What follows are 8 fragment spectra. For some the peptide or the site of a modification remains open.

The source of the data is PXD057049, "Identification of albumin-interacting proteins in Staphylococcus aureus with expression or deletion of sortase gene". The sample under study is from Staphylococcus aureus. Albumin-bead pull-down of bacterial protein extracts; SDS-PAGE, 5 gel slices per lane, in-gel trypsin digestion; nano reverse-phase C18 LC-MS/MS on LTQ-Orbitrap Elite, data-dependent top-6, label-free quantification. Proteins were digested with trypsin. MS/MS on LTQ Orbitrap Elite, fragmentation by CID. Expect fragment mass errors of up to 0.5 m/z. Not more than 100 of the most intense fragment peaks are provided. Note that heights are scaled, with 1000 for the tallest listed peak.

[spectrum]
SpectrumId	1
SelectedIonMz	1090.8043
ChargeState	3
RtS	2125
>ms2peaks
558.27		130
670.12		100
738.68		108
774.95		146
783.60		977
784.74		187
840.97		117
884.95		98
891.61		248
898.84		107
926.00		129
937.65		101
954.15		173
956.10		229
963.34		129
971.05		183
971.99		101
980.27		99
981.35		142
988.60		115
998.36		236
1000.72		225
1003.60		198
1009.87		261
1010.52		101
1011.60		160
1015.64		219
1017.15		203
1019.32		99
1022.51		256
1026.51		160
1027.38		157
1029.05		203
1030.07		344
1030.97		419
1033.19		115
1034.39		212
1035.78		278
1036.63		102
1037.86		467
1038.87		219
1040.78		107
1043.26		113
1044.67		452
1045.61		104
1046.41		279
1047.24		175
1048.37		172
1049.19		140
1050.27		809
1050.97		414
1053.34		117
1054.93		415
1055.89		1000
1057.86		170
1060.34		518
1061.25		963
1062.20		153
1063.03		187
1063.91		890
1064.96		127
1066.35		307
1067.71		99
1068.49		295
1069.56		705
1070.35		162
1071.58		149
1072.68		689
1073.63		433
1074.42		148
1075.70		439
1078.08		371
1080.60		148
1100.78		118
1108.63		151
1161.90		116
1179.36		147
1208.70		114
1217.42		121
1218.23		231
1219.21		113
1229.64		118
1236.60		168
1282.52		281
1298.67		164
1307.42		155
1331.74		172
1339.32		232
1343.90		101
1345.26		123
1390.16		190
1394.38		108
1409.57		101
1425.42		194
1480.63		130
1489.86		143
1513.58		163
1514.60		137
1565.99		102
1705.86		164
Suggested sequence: EYEATLEEC(+47.98)C(+57.02)AKDDPHAC(+57.02)YSTVFDKLK [85%]
Matched intensity: 12%
From protein: Albumin (ALB, P02769)
Position in protein: 375-401
Residues the ladder does not order: E1-Y2, A4-T5, E8-C9, C10-D13, P15-H16, A17-C18, S20-K27
Assignments:
| m/z | ion |
|---|---|
| 783.60 | y13++ |
| 840.97 | y14++ |
| 937.65 | y8+ |
| 1078.08 | y18++ |
| 1100.78 | y9+ |
| 1218.23 | y20++ |
| 1282.52 | y21++ |
| 1331.74 | y11+ |
| 1339.32 | y22++ |
| 1425.42 | y24++ |
| 1489.86 | y25++ |

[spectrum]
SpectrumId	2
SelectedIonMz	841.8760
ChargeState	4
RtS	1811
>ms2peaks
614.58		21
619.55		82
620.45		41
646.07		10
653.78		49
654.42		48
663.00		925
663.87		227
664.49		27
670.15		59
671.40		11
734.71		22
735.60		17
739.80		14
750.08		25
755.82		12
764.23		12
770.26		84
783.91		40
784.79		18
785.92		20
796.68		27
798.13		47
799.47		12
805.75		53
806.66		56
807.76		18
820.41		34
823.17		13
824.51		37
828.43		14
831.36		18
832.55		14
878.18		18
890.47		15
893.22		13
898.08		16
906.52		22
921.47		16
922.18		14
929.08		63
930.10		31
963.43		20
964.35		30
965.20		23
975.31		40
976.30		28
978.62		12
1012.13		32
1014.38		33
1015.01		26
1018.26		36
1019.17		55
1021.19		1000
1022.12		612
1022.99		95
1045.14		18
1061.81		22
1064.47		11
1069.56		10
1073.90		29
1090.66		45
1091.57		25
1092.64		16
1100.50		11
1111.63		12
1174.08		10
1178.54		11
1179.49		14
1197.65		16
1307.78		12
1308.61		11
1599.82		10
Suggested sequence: unidentified

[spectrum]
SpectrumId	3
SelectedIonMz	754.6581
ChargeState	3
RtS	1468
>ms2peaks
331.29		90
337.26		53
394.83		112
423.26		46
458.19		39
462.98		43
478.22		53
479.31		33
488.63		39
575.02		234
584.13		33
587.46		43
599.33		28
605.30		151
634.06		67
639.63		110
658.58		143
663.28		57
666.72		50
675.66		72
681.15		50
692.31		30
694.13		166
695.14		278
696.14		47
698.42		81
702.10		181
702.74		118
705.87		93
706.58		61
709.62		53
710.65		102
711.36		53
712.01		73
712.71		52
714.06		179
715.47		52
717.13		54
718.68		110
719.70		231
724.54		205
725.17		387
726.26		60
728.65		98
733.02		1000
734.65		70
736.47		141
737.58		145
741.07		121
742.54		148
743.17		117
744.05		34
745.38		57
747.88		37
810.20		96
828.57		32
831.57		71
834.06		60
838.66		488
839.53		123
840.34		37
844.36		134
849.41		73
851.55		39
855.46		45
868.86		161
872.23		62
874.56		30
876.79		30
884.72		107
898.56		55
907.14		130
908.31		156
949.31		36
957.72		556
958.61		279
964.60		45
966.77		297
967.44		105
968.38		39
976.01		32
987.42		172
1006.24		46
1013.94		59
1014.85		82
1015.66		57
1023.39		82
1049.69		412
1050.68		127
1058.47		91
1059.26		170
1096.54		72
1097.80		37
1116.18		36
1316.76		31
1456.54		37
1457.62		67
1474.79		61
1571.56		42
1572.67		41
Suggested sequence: unknown

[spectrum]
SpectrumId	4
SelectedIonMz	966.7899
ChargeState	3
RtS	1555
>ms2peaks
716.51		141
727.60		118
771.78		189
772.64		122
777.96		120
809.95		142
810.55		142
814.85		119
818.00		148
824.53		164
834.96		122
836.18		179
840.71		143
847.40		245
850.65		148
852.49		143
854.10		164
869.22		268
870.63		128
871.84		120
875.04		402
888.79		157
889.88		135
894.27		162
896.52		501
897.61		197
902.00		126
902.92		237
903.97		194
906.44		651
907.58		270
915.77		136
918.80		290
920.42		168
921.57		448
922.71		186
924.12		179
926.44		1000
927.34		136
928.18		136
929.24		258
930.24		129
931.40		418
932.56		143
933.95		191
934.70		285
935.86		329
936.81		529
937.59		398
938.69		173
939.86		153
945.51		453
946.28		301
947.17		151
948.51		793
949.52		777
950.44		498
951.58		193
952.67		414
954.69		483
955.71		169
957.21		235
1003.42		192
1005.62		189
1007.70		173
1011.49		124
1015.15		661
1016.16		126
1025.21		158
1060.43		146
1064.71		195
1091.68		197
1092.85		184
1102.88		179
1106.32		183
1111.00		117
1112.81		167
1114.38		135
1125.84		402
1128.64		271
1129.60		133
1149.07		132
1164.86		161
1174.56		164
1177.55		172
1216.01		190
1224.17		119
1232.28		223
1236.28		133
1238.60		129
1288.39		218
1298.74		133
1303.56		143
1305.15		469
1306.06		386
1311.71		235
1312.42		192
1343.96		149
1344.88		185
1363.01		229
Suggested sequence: LVTDLTKVHKEC(+57.02)C(+57.02)HGDLLE(+14.02)C(+57.02)ADDR [55%]; or LVTDLTKVHKEC(+57.02)C(+57.02)HGDLLEC(+57.02)AD(+14.02)DR [20%]; or LVTDLTKVHKEC(+57.02)C(+57.02)HGD(+14.02)LLEC(+57.02)ADDR [5%]
Same sequence; the site is what is uncertain.
Assignments for the leading candidate:
| m/z | ion |
|---|---|
| 818.00 | y13++ |
| 1005.62 | y8+ |
| 1007.70 | b9+ |
| 1015.15 | y16++ |
| 1064.71 | y17++ |
| 1128.64 | y18++ |
| 1177.55 | y10+ |
| 1305.15 | b22++ |

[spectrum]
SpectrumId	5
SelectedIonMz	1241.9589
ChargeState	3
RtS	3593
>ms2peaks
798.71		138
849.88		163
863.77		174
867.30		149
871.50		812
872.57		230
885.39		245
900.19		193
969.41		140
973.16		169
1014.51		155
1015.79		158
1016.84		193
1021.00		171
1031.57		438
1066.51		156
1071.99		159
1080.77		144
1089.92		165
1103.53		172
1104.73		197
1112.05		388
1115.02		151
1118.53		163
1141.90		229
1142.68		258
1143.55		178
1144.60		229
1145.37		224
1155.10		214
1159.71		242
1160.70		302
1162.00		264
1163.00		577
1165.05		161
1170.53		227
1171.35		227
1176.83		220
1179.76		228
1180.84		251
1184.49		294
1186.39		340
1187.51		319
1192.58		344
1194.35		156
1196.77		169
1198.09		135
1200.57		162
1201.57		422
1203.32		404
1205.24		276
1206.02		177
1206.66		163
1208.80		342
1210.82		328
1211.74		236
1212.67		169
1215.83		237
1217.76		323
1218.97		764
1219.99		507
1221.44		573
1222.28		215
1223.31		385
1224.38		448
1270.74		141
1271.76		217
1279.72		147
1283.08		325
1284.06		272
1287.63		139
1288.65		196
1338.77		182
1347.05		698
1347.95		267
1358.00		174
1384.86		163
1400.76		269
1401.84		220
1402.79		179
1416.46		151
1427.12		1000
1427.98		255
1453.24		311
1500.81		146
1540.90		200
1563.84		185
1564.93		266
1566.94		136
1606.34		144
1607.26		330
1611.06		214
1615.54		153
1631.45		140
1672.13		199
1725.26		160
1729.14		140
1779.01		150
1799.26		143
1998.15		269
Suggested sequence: FKDLGEEHFKGLVLIAFSQ(+0.98)YLQQC(+57.02)PFDEHVK [50%]; or FKDLGEEHFKGLVLIAFSQYLQQC(+57.02)PFDEHVK as its M+1 isotope [10%]; or FKDLGEEHFKGLVLIAFSQYLQ(+0.98)QC(+57.02)PFDEHVK [10%]; or FKDLGEEHFKGLVLIAFSQYLQQ(+0.98)C(+57.02)PFDEHVK [5%]
Assignments for the leading candidate:
| m/z | ion |
|---|---|
| 871.50 | y7+ |
| 872.57 | y7+ M+1 |
| 969.41 | y24+++ |
| 973.16 | b17++ |
| 1016.84 | b18++ |
| 1031.57 | y8+ |
| 1103.53 | b9+ |
| 1112.05 | y28+++ |
| 1159.71 | y9+ |
| 1162.00 | y19++ |
| 1163.00 | b20++ |
| 1218.97 | y20++ or b21++ |
| 1283.08 | b22++ |
| 1287.63 | y10+ |
| 1288.65 | b11+ |
| 1347.05 | b23++ |
| 1384.86 | y23++ |
| 1400.76 | y11+ |
| 1427.12 | b24++ |
| 1453.24 | y24++ |
| 1500.81 | b13+ |
| 1563.84 | y12+ |
| 1607.26 | b27++ |
| 1611.06 | y27++ |

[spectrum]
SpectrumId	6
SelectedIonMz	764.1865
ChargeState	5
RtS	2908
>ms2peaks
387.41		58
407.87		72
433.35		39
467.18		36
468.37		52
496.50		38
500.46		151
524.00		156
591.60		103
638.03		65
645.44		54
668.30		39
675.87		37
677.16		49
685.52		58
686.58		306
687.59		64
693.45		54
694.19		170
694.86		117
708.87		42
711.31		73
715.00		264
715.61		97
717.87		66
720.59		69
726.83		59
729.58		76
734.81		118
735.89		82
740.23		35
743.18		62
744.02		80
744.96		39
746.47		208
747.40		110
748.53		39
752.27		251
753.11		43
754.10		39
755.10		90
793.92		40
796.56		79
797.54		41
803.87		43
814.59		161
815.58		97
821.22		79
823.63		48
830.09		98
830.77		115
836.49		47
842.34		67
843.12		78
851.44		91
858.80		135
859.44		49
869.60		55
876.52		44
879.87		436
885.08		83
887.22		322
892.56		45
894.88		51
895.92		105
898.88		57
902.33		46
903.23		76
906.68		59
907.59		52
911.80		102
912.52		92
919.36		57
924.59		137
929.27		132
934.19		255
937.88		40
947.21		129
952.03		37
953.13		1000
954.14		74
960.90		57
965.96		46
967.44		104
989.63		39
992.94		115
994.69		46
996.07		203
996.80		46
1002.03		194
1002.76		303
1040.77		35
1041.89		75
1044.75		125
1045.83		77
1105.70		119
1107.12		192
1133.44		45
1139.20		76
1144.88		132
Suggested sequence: HLVDEPQNLIKQNC(+57.02)DQFEKLGEYGFQN(+0.98)ALIVR [35%]; or HLVDEPQN(+0.98)LIKQNC(+57.02)DQFEKLGEYGFQNALIVR [15%]; or HLVDEPQNLIKQNC(+57.02)DQFEKLGEYGFQ(+0.98)NALIVR [15%]; or HLVDEPQ(+0.98)NLIKQNC(+57.02)DQFEKLGEYGFQNALIVR [10%]
Same sequence; the site is what is uncertain.
Assignments for the leading candidate:
| m/z | ion |
|---|---|
| 387.41 | y3+ |
| 500.46 | y4+ |
| 524.00 | b9++ |
| 591.60 | y10++ |
| 686.58 | y6+ |
| 687.59 | y6+ M+1 |
| 814.59 | y7+ |
| 815.58 | y7+ M+1 |
| 879.87 | b22+++ |
| 887.22 | y22+++ |
| 934.19 | b23+++ or y16-H2O++ |
| 953.13 | b24+++ |
| 967.44 | b16++ |
| 1044.75 | b26+++ |
| 1144.88 | y19++ |

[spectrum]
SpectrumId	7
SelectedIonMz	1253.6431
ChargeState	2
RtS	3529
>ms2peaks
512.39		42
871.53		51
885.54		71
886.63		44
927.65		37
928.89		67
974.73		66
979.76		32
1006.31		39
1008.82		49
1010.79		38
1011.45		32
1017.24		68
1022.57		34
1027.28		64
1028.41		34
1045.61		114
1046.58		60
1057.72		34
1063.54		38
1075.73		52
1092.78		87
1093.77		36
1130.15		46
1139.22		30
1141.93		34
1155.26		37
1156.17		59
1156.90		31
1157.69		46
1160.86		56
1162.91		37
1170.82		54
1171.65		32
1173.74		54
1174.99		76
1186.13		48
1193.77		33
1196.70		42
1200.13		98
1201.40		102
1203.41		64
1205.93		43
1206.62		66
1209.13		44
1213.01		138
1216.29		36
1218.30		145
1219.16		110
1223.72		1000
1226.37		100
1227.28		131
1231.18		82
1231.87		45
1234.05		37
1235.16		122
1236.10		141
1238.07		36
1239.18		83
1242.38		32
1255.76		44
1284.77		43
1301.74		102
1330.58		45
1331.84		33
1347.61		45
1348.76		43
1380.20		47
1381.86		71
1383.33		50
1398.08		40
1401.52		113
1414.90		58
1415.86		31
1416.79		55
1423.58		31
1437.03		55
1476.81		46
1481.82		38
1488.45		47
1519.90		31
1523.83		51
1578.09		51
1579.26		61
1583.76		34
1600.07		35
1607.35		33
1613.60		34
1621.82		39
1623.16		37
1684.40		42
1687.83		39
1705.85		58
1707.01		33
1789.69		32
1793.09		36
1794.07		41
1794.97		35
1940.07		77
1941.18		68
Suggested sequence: none found

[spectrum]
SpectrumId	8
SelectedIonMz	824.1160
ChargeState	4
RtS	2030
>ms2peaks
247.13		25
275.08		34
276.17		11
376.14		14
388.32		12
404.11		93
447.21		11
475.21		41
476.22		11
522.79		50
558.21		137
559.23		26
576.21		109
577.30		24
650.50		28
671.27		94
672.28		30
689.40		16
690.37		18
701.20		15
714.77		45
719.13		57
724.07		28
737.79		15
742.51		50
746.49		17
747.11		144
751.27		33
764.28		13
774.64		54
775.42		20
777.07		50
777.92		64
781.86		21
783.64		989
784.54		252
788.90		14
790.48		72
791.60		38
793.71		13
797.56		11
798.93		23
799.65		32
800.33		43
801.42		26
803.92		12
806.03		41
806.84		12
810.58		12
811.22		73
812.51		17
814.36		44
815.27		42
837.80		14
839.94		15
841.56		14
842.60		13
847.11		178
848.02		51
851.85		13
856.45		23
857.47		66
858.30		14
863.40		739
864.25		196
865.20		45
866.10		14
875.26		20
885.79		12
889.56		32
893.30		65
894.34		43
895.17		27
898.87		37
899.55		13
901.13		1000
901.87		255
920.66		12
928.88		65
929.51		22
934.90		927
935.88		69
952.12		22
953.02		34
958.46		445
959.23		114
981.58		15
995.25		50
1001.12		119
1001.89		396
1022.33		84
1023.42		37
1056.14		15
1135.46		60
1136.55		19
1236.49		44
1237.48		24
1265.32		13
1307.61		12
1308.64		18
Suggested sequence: unknown